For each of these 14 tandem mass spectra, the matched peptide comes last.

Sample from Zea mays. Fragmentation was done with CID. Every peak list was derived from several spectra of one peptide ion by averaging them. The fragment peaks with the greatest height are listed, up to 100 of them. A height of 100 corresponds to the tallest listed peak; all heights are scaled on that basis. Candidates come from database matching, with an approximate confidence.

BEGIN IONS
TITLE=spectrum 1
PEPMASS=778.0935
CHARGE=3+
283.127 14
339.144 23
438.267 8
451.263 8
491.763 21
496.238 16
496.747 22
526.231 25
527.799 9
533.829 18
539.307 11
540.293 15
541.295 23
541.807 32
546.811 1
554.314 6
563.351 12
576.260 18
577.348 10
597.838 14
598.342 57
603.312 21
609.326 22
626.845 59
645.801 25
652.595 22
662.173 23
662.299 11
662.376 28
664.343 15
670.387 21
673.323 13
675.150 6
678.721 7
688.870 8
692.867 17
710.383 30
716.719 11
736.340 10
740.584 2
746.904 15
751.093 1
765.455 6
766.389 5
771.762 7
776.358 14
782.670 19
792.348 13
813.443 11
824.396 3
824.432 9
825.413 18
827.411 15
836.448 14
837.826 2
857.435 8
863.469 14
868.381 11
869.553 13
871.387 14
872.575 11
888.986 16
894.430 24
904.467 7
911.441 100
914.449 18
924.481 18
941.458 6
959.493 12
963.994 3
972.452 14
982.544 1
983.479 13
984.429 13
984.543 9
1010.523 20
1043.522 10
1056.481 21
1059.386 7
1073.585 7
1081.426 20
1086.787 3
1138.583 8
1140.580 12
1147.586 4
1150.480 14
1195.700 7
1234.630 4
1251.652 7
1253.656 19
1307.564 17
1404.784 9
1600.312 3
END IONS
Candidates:
1. QLIHTIEFVLGAVSNTASYLR: fairly confident
Share of listed intensity explained: 24%; Order not shown by the fragments: Q1-F8, G11-A12, A17-S18, Y19-R21
Ions assigned: y3 (451.26); y5 (609.33); y6 (710.38); y7 (824.43); y8 (911.44); y9 (1010.52); y11 (1138.58); y12 (1251.65); b8 (982.54); b8^2 (491.76); b9^2 (541.30); b10^2 (597.84); y8-NH3 (894.43); y9-H2O^2 (496.75); y12-NH3 (1234.63); b13-NH3 (1404.78); b17-H2O^2 (888.99)

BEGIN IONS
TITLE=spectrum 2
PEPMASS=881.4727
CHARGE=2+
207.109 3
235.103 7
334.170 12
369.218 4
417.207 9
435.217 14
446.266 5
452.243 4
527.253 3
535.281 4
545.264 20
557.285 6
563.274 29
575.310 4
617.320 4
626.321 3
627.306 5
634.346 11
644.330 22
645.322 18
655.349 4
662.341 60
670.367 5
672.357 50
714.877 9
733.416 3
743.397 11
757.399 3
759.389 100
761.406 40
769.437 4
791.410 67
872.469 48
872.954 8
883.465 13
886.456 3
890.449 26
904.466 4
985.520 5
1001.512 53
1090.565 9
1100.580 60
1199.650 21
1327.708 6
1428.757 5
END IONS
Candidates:
1. SFVTQVVEISPESIAR: confident
Share of listed intensity explained: 84%; Order not shown by the fragments: S1-F2, S13-R16
Ions assigned: y4 (446.27); y5 (575.31); y6 (672.36); y7 (759.39); y8 (872.47); y9 (1001.51); y10 (1100.58); y11 (1199.65); y12 (1327.71); y13 (1428.76); y13^2 (714.88); b2 (235.10); b3 (334.17); b4 (435.22); b5 (563.27); b6 (662.34); b7 (761.41); b8 (890.45); b10 (1090.57); b4-H2O (417.21); b5-H2O (545.26); b6-H2O (644.33); b6-NH3 (645.32); b7-H2O (743.40); b9-H2O (985.52); a2 (207.11); a5 (535.28); a6 (634.35); a7 (733.42); prec-NH3^2 (872.95)

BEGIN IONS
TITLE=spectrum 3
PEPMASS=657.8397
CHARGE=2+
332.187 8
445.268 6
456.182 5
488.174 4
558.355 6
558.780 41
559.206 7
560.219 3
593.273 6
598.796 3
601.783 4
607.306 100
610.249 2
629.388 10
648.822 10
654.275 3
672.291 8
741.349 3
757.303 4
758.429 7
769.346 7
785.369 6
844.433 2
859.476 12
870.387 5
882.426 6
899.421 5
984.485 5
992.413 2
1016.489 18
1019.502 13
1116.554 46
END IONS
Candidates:
1. TPPC[Carbamidomethyl]TEALINAK: confident
Share of listed intensity explained: 81%; Organism: Zea mays; Order not shown by the fragments: N10-K12
Ions assigned: y3 (332.19); y4 (445.27); y5 (558.36); y6 (629.39); y7 (758.43); y8 (859.48); y9 (1019.50); y10 (1116.55); y10^2 (558.78); y11^2 (607.31); b4 (456.18); b7 (757.30); b8 (870.39); y11-NH3^2 (598.80); prec-H2O^2 (648.82); internal-PC[Carbamidomethyl]TE (488.17); internal-PC[Carbamidomethyl]TEA (559.21); internal-PC[Carbamidomethyl]TEAL (672.29)

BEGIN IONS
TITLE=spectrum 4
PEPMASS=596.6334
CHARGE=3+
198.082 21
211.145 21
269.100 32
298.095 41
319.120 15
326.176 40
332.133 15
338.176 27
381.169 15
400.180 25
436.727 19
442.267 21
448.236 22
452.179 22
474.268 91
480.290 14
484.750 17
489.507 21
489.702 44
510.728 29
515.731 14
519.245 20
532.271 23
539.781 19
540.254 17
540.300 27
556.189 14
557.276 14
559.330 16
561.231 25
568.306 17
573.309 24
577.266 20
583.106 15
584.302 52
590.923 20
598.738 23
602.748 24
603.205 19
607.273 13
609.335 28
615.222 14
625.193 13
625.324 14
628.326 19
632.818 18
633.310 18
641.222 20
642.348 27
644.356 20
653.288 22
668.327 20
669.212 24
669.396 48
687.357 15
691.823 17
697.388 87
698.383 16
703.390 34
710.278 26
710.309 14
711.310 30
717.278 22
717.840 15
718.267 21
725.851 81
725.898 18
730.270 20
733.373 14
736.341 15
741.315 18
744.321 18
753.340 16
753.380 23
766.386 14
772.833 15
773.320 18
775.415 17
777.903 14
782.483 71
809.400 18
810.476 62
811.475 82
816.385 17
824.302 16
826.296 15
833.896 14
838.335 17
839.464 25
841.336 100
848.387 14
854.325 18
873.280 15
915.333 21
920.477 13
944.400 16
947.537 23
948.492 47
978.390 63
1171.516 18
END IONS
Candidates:
1. RGEIQILHMGEADYR: confident
Share of listed intensity explained: 36%; Order not shown by the fragments: G2-Q5, Y14-R15
Ions assigned: y2 (338.18); y5 (653.29); y6 (710.31); y7 (841.34); y8 (978.39); y8^2 (489.70); y14^2 (816.39); b5 (584.30); b6 (697.39); b7 (810.48); b8 (947.54); b8^2 (474.27); b9^2 (539.78); b10^2 (568.31); b11^2 (632.82); b12^2 (668.33); b13^2 (725.85); y7-NH3 (824.30); a6 (669.40); a7 (782.48); b11^2 M+1 (633.31); b6 M+1 (698.38)

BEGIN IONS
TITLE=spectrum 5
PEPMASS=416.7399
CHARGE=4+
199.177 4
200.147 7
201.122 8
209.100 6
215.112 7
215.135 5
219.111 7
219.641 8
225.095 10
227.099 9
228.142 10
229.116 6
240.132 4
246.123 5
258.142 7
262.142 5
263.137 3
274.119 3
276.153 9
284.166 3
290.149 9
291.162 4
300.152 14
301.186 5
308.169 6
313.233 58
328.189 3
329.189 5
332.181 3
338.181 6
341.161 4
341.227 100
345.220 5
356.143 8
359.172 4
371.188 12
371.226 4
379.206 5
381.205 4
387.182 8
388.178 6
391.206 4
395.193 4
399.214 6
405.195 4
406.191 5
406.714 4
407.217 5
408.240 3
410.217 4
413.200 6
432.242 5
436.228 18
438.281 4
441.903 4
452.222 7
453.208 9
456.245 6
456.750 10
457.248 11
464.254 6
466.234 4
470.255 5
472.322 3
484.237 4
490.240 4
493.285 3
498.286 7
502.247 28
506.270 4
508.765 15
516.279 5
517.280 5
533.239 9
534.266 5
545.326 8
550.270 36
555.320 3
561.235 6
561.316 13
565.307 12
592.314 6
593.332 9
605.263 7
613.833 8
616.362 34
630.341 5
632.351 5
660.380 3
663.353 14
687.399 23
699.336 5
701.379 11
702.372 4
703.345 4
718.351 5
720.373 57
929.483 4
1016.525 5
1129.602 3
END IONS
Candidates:
1. RALPPLSDIAKPEEK: confident
Share of listed intensity explained: 40%; Order not shown by the fragments: R1-A2, D8-I9, E14-K15
Ions assigned: y2 (276.15); y3 (405.20); y4 (502.25); y5 (630.34); y6 (701.38); y8 (929.48); y9 (1016.53); y9^2 (508.77); y10 (1129.60); y10^2 (565.31); y11^2 (613.83); y12^3 (441.90); b2 (228.14); b3 (341.23); b4 (438.28); b4^2 (219.64); y2-H2O (258.14); y3-H2O (387.18); y3-NH3 (388.18); y4-H2O (484.24); y7-NH3^2 (399.21); y8-H2O^2 (456.25); a2 (200.15); a3 (313.23); prec^3 (555.32); internal-DIA (300.15); internal-PEE (356.14); internal-PLSD (413.20); y6 M+1 (702.37)

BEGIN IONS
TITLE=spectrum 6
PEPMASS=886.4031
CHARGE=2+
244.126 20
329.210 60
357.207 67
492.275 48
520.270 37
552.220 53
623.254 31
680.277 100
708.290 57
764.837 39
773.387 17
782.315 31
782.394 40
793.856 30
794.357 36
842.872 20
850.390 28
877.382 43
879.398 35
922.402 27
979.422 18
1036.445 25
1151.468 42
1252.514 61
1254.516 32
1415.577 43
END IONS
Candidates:
1. SVGIYTDNELGAMMDR: confident
Share of listed intensity explained: 79%; Order not shown by the fragments: V2-G3, M13-R16
Ions assigned: y4 (552.22); y5 (623.25); y6 (680.28); y8 (922.40); y9 (1036.45); y10 (1151.47); y11 (1252.51); y12 (1415.58); y12^2 (708.29); y13^2 (764.84); y15^2 (842.87); b3 (244.13); b4 (357.21); b5 (520.27); b8 (850.39); b9 (979.42); a4 (329.21); a5 (492.28); prec-H2O^2 (877.38)

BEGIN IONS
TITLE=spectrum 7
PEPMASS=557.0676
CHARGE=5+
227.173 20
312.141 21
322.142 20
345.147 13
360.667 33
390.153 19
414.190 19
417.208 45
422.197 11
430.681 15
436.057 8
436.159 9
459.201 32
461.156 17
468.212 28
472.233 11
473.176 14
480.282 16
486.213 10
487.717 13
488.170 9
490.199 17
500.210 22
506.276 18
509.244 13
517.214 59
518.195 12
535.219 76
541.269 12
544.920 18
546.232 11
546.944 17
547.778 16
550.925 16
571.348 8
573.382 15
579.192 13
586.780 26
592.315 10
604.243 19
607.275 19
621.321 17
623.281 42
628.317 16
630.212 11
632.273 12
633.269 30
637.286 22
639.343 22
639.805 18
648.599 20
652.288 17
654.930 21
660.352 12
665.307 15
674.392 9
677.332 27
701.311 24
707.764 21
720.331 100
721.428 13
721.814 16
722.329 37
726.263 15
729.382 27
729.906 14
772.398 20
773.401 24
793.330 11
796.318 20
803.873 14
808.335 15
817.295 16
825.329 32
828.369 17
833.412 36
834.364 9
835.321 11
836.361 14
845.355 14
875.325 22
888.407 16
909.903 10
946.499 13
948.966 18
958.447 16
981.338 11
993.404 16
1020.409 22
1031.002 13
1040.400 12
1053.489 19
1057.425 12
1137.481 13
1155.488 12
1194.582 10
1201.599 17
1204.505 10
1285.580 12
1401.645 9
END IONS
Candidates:
1. QC[Carbamidomethyl]FVPALFGHATEDDFILPHHSDK: fairly confident
Share of listed intensity explained: 31%; Order not shown by the fragments: Q1-F3, A6-F8, G9-T12, E13-F16, H21-K24
Ions assigned: y4 (486.21); y5 (623.28); y5^2 (312.14); y6 (720.33); y6^2 (360.67); y7 (833.41); y7^2 (417.21); y8 (946.50); y16^2 (909.90); b3 (436.16); b4 (535.22); b5 (632.27); b12^2 (665.31); y4-H2O (468.21); y14-H2O^2 (803.87); y18-H2O^2 (1031.00); b4-H2O (517.21); b4-NH3 (518.20); b15-NH3^2 (836.36); internal-PHHS (459.20)

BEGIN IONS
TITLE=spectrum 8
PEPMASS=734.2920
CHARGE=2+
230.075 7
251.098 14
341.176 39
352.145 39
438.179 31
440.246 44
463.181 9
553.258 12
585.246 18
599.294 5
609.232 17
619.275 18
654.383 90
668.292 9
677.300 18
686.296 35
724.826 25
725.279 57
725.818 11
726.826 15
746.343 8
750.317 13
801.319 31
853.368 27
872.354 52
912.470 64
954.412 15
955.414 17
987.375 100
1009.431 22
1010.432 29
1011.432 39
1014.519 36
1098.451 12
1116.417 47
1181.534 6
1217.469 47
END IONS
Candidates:
1. SYTEDADTFC[Carbamidomethyl]MK: confident
Share of listed intensity explained: 47%; Order not shown by the fragments: S1-Y2, C10-K12
Ions assigned: y3 (438.18); y4 (585.25); y5 (686.30); y6 (801.32); y7 (872.35); y8 (987.38); y9 (1116.42); y10 (1217.47); y10^2 (609.23); b2 (251.10); b3 (352.15); y5-H2O (668.29); b4-H2O (463.18); prec-H2O^2 (725.28)

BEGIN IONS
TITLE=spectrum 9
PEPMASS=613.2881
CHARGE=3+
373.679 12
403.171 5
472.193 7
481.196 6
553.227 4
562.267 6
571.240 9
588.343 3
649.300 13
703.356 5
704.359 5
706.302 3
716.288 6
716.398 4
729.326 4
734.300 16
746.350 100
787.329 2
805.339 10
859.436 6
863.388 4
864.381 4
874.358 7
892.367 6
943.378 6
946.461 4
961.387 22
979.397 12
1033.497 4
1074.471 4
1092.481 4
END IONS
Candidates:
1. SHTTGSYASSLPSNLC[Carbamidomethyl]R: confident
Share of listed intensity explained: 89%; Order not shown by the fragments: S1-S6, N14-R17
Ions assigned: y4 (562.27); y5 (649.30); y6 (746.35); y6^2 (373.68); y7 (859.44); y8 (946.46); y9 (1033.50); b6 (571.24); b7 (734.30); b8 (805.34); b8^2 (403.17); b9 (892.37); b10 (979.40); b11 (1092.48); y6-NH3 (729.33); b6-H2O (553.23); b7-H2O (716.29); b8-H2O (787.33); b9-H2O (874.36); b10-H2O (961.39); b10-H2O^2 (481.20); b11-H2O (1074.47); a7 (706.30); a9 (864.38)

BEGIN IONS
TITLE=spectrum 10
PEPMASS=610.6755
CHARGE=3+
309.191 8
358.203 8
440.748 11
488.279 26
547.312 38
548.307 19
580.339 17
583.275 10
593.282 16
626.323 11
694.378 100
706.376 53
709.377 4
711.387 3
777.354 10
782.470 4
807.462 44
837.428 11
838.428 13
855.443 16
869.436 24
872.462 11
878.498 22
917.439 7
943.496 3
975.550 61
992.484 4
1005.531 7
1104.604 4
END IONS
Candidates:
1. QIGLVSQEPALFATSIR: fairly confident
Share of listed intensity explained: 68%; Order not shown by the fragments: Q1-E8, A13-R17
Ions assigned: y5 (547.31); y6 (694.38); y7 (807.46); y8 (878.50); y9 (975.55); y9^2 (488.28); b8 (855.44); y3-NH3 (358.20); b6-H2O (580.34); b7-NH3 (709.38); b8-H2O (837.43); b8-NH3 (838.43); b10-H2O (1005.53); y5 M+1 (548.31)

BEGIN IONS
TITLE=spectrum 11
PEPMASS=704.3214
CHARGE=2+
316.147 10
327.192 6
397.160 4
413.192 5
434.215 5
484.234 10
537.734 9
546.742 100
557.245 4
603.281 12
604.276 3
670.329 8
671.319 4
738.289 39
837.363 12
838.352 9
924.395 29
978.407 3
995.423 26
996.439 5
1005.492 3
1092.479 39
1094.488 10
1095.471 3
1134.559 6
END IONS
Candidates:
1. SDLPASVC[Carbamidomethyl]SGC[Carbamidomethyl]VR: confident
Share of listed intensity explained: 88%; Order not shown by the fragments: S1-D2, C8-G10, C11-R13
Ions assigned: y3 (434.22); y6 (738.29); y7 (837.36); y8 (924.40); y9 (995.42); y10 (1092.48); y10^2 (546.74); y11^2 (603.28); b3 (316.15); b4 (413.19); b5 (484.23); b7 (670.33); y9-NH3 (978.41); y10-H2O^2 (537.73); y7 M+1 (838.35); y9 M+1 (996.44)

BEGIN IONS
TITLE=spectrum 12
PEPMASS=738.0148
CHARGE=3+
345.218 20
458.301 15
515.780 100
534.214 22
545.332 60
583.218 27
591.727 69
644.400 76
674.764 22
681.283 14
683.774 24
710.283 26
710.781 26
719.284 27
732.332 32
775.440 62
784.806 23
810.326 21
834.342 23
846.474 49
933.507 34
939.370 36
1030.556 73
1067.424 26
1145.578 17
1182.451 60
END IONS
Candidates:
1. SQDHVNEEQDPSAMVSLGLR: confident
Share of listed intensity explained: 100%; Order not shown by the fragments: S1-N6, G18-R20
Ions assigned: y3 (345.22); y4 (458.30); y5 (545.33); y6 (644.40); y7 (775.44); y8 (846.47); y9 (933.51); y10 (1030.56); y10^2 (515.78); y11 (1145.58); b6 (681.28); b7 (810.33); b8 (939.37); b9 (1067.42); b9^2 (534.21); b10 (1182.45); b10^2 (591.73); b12^2 (683.77); b13^2 (719.28); b14^2 (784.81); b15^2 (834.34); b10-NH3^2 (583.22); b12-H2O^2 (674.76); b13-H2O^2 (710.28); b13-NH3^2 (710.78); prec-NH3^3 (732.33)

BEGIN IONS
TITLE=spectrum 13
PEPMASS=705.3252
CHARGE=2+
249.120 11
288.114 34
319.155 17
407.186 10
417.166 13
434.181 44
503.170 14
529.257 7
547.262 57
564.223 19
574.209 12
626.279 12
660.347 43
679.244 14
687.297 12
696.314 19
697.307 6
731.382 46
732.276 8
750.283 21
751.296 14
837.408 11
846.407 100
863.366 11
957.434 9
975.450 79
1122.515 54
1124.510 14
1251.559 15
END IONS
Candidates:
1. SAEFEDAILN[Deamidated]GDK: confident
Share of listed intensity explained: 88%; Order not shown by the fragments: S1-A2, G11-K13
Ions assigned: y3 (319.16); y4 (434.18); y5 (547.26); y6 (660.35); y7 (731.38); y8 (846.41); y9 (975.45); y10 (1122.52); y11 (1251.56); y11^2 (626.28); b3 (288.11); b5 (564.22); b6 (679.24); b7 (750.28); b8 (863.37); y5-H2O (529.26); y9-H2O (957.43); b4-H2O (417.17); b7-H2O (732.28); prec-H2O^2 (696.31); b7 M+1 (751.30)

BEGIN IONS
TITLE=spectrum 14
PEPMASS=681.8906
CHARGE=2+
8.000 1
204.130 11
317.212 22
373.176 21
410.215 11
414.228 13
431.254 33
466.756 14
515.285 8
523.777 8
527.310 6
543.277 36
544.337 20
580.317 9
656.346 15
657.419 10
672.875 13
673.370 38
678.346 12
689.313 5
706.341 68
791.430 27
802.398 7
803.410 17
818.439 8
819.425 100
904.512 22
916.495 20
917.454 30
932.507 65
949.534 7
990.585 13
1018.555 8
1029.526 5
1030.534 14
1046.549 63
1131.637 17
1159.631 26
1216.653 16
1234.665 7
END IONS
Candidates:
1. RTDGIYIINLGK: confident
Share of listed intensity explained: 86%; Order not shown by the fragments: R1-D3, G4-I5
Ions assigned: y2 (204.13); y3 (317.21); y4 (431.25); y5 (544.34); y6 (657.42); y9 (990.59); b3 (373.18); b5 (543.28); b6 (706.34); b7 (819.43); b7^2 (410.22); b8 (932.51); b8^2 (466.76); b9 (1046.55); b9^2 (523.78); b10 (1159.63); b10^2 (580.32); b11 (1216.65); y4-NH3 (414.23); y5-NH3 (527.31); b6-NH3 (689.31); b7-NH3 (802.40); b9-NH3 (1029.53); a5 (515.29); a6 (678.35); a7 (791.43); a8 (904.51); a9 (1018.56); a10 (1131.64); prec-H2O^2 (672.88); prec-NH3^2 (673.37)